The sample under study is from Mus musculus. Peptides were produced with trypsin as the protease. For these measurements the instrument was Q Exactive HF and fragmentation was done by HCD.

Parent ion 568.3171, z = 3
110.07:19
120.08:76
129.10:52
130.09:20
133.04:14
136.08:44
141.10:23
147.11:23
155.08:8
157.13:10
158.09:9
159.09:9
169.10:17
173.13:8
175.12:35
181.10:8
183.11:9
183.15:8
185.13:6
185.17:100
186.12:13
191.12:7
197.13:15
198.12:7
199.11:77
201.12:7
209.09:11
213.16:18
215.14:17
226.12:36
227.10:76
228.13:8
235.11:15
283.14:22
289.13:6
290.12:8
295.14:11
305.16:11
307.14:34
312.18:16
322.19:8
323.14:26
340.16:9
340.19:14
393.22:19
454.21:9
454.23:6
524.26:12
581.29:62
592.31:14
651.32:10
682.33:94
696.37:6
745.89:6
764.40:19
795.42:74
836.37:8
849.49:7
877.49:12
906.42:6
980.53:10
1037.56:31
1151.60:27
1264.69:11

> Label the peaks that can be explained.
{"175.12": "y1", "322.19": "y2", "393.22": "y3", "524.26": "y4", "581.29": "y5", "682.33": "y6", "795.42": "y7", "980.53": "y8", "1037.56": "y9", "1151.60": "y10", "1264.69": "y11", "745.89": "y13²⁺", "213.16": "b2", "158.09": "y1-NH3", "305.16": "y2-NH3", "185.17": "a2", "197.13": "internal LT-H2O", "199.11": "internal PE-CO", "209.09": "internal PE-H2O", "215.14": "internal LT", "227.10": "internal PE", "228.13": "internal LN", "290.12": "internal TGM", "340.19": "internal IPE", "454.23": "internal PELN", "696.37": "internal PELNGK[Carbamidomethyl]", "120.08": "Imm-F"}

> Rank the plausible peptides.
VIPELNGK[Carbamidomethyl]LTGMAFR (prob. 0.90)

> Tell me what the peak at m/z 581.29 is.
That's y5 at m/z 581.29, in other words the last 5 residues (GMAFR), charge 1+.